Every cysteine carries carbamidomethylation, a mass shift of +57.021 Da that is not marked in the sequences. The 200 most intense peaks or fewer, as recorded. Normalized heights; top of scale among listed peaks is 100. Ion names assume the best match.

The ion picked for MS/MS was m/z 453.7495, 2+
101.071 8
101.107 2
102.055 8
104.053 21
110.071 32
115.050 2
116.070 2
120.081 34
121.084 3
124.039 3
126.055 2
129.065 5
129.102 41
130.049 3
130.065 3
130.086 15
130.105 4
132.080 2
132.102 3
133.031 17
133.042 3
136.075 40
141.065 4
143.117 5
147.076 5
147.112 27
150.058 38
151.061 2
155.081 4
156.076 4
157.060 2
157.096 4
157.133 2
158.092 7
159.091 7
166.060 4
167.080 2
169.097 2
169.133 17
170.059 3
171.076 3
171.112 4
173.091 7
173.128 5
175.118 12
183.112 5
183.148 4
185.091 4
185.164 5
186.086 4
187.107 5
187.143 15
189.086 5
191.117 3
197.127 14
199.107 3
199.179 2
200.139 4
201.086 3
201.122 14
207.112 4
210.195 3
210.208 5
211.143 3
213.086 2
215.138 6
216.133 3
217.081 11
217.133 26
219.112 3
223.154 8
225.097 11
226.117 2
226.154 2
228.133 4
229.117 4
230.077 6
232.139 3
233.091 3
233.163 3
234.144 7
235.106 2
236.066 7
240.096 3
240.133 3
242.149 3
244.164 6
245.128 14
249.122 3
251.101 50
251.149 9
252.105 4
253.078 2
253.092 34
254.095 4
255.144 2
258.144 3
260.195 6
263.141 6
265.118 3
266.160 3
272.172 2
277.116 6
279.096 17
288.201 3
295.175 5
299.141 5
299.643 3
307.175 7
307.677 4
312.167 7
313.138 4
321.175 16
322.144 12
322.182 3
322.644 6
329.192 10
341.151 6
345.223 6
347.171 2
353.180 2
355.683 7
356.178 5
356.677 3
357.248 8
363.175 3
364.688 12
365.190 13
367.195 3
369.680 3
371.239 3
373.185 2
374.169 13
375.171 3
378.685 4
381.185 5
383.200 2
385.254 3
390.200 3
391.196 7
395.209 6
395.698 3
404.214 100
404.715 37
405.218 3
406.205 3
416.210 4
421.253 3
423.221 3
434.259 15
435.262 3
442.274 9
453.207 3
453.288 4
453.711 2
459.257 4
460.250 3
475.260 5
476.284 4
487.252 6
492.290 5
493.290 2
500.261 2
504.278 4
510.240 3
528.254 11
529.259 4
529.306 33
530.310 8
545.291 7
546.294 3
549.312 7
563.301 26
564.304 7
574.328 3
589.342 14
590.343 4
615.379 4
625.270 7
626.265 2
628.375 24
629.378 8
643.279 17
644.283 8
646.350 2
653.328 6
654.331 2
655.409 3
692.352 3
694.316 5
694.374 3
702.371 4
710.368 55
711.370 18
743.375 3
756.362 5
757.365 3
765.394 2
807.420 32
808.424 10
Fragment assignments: 101.107 = imm(K), 102.055 = imm(E), 120.081 = imm(F), 121.084 = imm(F) isotope, 129.102 = y1-H2O, 130.086 = y1-NH3, 147.112 = y1, 169.133 = a2, 197.127 = b2, 216.133 = y2-H2O, 234.144 = y2, 321.175 = y3, 347.171 = y6-NH3²⁺, 355.683 = y6²⁺, 374.169 = int. PFE, 375.171 = int. PFE isotope, 390.200 = int. FEL, 395.209 = y7-H2O²⁺, 395.698 = y7-NH3²⁺, 404.214 = y7²⁺, 404.715 = y7²⁺ isotope, 405.218 = y7²⁺ 2nd isotope, 434.259 = y4, 435.262 = y4 isotope, 487.252 = int. PFEL, 545.291 = y5-H2O, 546.294 = y5-H2O isotope, 563.301 = y5, 564.304 = y5 isotope, 692.352 = y6-H2O, 710.368 = y6, 711.370 = y6 isotope, 807.420 = y7, 808.424 = y7 isotope
Ranking:
1. VPFELSSK (firm)
Modified residues: none
Molecular formula: C42H67N9O13
Explained intensity: 34%
Cleavages seen: 7 of 7
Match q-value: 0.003
From protein: Uncharacterized protein LOC116302494 (LOC116302494, A0A6P8IM22)
Precursor neutral mass: 905.484 Da

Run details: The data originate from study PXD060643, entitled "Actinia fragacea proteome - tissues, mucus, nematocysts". Sample organism: Actinia fragacea. Sample details: extract: SDT buffer protein extract, trypsin digest. The protease used was trypsin. Setup: Q Exactive HF, HCD.